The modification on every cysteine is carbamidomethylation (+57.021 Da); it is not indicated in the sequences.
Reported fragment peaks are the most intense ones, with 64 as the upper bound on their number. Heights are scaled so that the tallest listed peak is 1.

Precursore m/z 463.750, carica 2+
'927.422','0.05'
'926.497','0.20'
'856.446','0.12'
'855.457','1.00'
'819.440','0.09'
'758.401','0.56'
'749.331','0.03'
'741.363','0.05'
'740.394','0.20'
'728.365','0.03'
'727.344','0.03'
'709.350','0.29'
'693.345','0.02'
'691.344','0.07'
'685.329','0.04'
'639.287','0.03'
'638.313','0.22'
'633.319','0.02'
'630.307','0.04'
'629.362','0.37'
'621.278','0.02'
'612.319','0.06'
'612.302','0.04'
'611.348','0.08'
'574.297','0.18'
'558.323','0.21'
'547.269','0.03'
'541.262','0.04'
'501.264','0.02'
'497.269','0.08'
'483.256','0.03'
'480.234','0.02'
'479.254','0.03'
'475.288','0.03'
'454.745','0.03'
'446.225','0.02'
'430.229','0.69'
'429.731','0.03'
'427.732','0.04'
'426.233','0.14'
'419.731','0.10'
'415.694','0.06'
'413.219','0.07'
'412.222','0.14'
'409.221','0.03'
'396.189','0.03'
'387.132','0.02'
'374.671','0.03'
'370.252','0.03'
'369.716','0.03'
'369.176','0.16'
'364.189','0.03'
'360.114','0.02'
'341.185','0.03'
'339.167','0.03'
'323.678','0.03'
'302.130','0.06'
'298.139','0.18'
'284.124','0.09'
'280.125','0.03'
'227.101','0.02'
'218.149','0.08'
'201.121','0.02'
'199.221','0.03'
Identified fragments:
mz,ion
218.15,y2+ +AK
430.23,y4+ +PD
558.32,y5+ +K
629.36,y6+ +A
758.40,y7+ +E
855.46,y8+ +P
298.14,b3+ +APE
369.18,b4+ +A
497.27,b5+ +K
709.35,b7+ +PD
201.12,y2-NH3+
412.22,y4-H2O+
611.35,y6-H2O+
740.39,y7-H2O+
691.34,b7-H2O+
454.75,parent-H2O++
926.50,parent+
227.10,internal PE
284.12,internal PDA
426.23,internal PEAK
638.31,internal PEAKPD
Top candidate: APEAKPDAK 0.99
Modifications: none; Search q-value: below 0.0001; From protein: 3-methylmercaptopropionyl-CoA ligase (CCNA_00970, A0A0H3C895); Protein's organism: Caulobacter vibrioides; Observed mass: 925.485 Da

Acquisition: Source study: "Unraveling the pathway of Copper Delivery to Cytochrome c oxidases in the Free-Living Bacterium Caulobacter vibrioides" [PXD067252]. This sample is of Caulobacter vibrioides NA1000 origin. Experimental condition: strain: NA1000; material: whole cells. For digestion, trypsin was used. The mass spectrometer used for acquisition was timsTOF Pro.